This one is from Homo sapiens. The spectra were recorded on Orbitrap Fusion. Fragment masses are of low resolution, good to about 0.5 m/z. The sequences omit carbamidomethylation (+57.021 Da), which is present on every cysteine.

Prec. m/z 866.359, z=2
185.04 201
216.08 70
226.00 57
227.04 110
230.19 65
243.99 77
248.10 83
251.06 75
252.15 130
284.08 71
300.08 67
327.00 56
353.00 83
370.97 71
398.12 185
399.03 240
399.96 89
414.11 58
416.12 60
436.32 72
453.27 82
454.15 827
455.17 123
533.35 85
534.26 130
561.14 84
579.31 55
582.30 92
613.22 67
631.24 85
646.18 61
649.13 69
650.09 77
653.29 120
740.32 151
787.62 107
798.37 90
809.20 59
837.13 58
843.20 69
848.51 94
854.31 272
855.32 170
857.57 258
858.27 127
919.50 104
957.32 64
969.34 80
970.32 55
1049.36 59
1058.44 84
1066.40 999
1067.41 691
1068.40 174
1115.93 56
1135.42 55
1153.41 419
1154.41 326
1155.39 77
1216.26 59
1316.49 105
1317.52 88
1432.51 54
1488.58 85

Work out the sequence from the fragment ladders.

Precursor m/z = 866.359, charge = 2+, neutral mass = 1730.703 Da.

The y series is read from the C-terminus and starts from water plus a proton (19.018):
y? 185.04: +166.02 = a gap of unknown composition
y? 300.08: +115.04 = D
y? 454.15: +154.07 = possibly G + P (order not shown)
y? 582.30: +128.15 = K/Q
y? 653.29: +70.99 = A
y? 740.32: +87.03 = S
y? 854.31: +113.99 = N
y? 969.34: +115.03 = D
y? 1066.40: +97.06 = P
y? 1153.41: +87.01 = S
y? 1316.49: +163.08 = Y
y? 1488.58: +172.09 = possibly A + T, or D + G (order not shown)
Beyond the last y ion, up to the whole peptide (MH+): 243.13 = possibly D + K/Q, or E + N, or G + W, or R + S (order not shown)

b ladder as read from the N-terminus, with a proton (1.007) as the base:
b2 243.99: +242.98 = possibly D + K/Q, or E + N, or G + W, or R + S (order not shown)
b4 416.12: +172.13 = possibly A + T, or D + G (order not shown)
b5 579.31: +163.19 = Y
b? 1432.51: +853.20 = a gap of unknown composition
From the end of the b ladder to the whole peptide (MH+, less water): 281.19 = a gap of unknown composition

That gives <gap 242.98><gap 172.13>YSPDNSA(K/Q)<gap 154.07>D<gap 166.02>; these steps do not settle the rest.

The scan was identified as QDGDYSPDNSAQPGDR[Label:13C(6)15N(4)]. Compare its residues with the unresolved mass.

242.98 Da is QD, whose residues add up to 243.086.
172.13 Da is GD, whose residues add up to 172.048.
154.07 Da is PG, whose residues add up to 154.074.
166.02 Da is R[Label:13C(6)15N(4)], whose residues add up to 166.109.
Its calculated mass is 1730.701 Da, and the precursor gives 1730.703.

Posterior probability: 99%
Peak assignments:
y10	1066.40
y4	454.15
y10+i	1067.41
y11	1153.41
y11+i	1154.41
y8	854.31
precursor-18(2+)	857.57
b4-17	399.03
y1	185.04
b4-18	398.12
y8+i	855.32
y7	740.32
precursor-17(2+)	858.27
y4+i	455.17
y6	653.29
b2-17	227.04
y12	1316.49
y5	582.30
b4-17+i	399.96
y12+i	1317.52
y14	1488.58
b5-18	561.14
y9	969.34
b2	243.99
b3-17	284.08
a2	216.08
b6-17	649.13
y2	300.08
b4	416.12
y10-17	1049.36
b2-18	226.00
b5	579.31
y11-18	1135.42
y9+i	970.32
b14	1432.51